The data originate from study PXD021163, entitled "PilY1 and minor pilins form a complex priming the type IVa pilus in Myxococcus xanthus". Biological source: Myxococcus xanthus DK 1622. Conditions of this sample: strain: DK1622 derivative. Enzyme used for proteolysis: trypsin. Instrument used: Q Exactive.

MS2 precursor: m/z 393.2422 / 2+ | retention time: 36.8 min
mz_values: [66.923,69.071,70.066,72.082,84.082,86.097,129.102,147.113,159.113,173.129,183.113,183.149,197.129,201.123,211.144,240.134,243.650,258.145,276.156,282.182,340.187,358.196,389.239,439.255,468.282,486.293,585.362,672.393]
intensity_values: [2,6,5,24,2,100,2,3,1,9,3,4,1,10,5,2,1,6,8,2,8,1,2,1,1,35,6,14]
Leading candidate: ISVPLEK (99%)
Calculated monoisotopic mass: 784.4695 Da; Precursor error: +0.5 ppm; Intensity explained: 96%; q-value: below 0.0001; Species: Myxococcus xanthus; Observed mass: 784.470 Da; Order taken from the database: none
Fragment matches: P immonium at 70.066 | V immonium at 72.082 | K-NH3 immonium at 84.082 | L/I immonium at 86.097 | y1-H2O at 129.102 | y1 at 147.113 | a2 at 173.129 | b2-H2O at 183.113 | internal-PL-CO at 183.149 | internal-VP at 197.129 | b2 at 201.123 | internal-PL at 211.144 | y4++ at 243.650 | y2-H2O at 258.145 | y2 at 276.156 | b3-H2O at 282.182 | internal-PLE at 340.187 | y3 at 389.239 | internal-VPLE at 439.255 | y4-H2O at 468.282 | y4 at 486.293 | y5 at 585.362 | y6 at 672.393